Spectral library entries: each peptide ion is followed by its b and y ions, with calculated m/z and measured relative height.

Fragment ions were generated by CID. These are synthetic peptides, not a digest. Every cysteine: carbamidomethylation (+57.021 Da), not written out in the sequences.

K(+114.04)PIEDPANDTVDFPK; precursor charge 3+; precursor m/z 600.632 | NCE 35
170.603: 10 (b2++)
227.145: 50 (b3++)
244.166: 220 (y2)
253.634: 20 (y4++)
303.168: 40 (y5++)
340.198: 120 (b2)
349.179: 20 (b5++)
353.692: 60 (y6++)
391.234: 160 (y3)
397.706: 200 (b6++)
411.206: 60 (y7++)
433.224: 999 (b7++)
453.282: 130 (b3)
468.227: 360 (y8++)
490.246: 679 (b8++)
503.746: 70 (y9++)
506.261: 360 (y4)
547.759: 619 (b9++)
552.272: 370 (y10++)
582.325: 699 (b4)
605.329: 70 (y5)
609.786: 50 (y11++)
647.817: 120 (b11++)
674.307: 100 (y12++)
697.352: 420 (b5)
705.331: 260 (b12++)
706.377: 460 (y6)
730.849: 170 (y13++)
778.865: 230 (b13++)
779.375: 190 (y14++)
794.404: 120 (b6)
821.404: 420 (y7)
827.391: 130 (b14++)
865.441: 310 (b7)
935.447: 400 (y8)
979.484: 40 (b8)
1006.484: 30 (y9)
1103.537: 10 (y10)

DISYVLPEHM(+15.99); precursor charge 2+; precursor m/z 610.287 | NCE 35
229.118: 40 (b2)
316.150: 30 (b3)
432.155: 10 (y3)
452.715: 20 (y7++)
479.214: 200 (b4)
496.231: 140 (y8++)
527.764: 100 (b9++)
529.208: 999 (y4)
552.773: 30 (y9++)
578.282: 669 (b5)
642.292: 380 (y5)
691.366: 589 (b6)
741.360: 220 (y6)
788.419: 10 (b7)
904.423: 70 (y7)
991.455: 140 (y8)
1054.520: 90 (b9)

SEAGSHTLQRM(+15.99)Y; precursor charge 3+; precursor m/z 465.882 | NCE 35
217.082: 130 (b2)
288.119: 20 (b3)
554.764: 80 (y9++)
590.282: 999 (y10++)
613.276: 10 (y4)
654.804: 10 (y11++)